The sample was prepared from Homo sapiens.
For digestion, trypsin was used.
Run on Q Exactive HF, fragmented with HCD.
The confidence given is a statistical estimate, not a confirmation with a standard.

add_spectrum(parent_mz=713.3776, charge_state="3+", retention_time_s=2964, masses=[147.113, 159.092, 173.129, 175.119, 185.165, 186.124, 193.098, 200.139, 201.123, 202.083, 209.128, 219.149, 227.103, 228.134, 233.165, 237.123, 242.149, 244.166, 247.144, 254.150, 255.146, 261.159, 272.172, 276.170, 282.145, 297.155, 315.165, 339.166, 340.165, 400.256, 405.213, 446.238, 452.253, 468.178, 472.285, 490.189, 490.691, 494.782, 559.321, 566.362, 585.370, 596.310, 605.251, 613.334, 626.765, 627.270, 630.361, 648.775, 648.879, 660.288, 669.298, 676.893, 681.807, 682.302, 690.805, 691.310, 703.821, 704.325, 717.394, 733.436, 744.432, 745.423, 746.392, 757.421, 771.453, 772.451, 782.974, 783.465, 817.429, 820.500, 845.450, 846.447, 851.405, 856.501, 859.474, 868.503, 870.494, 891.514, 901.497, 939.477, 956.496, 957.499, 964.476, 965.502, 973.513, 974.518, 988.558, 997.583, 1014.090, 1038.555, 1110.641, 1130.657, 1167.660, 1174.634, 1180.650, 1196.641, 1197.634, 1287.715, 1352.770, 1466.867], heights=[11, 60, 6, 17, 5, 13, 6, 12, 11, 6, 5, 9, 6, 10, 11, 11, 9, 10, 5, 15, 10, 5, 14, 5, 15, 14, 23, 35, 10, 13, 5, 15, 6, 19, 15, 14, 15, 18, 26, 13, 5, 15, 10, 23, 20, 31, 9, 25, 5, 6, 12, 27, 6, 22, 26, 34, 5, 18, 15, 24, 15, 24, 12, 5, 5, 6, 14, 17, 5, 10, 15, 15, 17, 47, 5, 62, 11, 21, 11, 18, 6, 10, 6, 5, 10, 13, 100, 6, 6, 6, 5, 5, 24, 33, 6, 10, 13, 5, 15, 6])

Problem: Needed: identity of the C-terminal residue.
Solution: That is arginine (R).

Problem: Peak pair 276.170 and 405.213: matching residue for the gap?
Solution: Between the peaks lies a gap of 129.043, matching glutamate (E), for which the residue mass is 129.043.

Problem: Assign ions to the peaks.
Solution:
ion	m/z
y(1) +R	175.119
y(2) +P	272.172
y(4) +SS	446.238
y(5) +L	559.321
y(6) +K(cam)	744.432
y(7) +F	891.514
y(8) +P	988.558
y(8)++	494.782
y(9) +W	1174.634
y(10) +L	1287.715
b(2) +FK	276.170
b(3) +E	405.213
b(7)	851.405
b(8) +L	964.476
y(2)-NH3	255.146
b(16)-H2O++	973.513
PFK(cam)LS internal	630.361
PFK(cam)LSS internal	717.394
immonium W	159.092

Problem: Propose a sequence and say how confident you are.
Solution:
1) FKEANNFLWPFK(cam)LSSPR - highly likely

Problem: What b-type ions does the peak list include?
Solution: b2, b3, b7 and b8.

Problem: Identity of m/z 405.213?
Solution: m/z 405.213, ion b(3), the first 3 residues (FKE), charge 1+.

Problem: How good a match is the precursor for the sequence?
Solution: The m/z calculates to 713.3776, so the error is 0.0 ppm.

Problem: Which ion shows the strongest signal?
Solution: Ion y(8) is the peak at m/z 988.558: the last 8 residues (PFKLSSPR), charge 1+.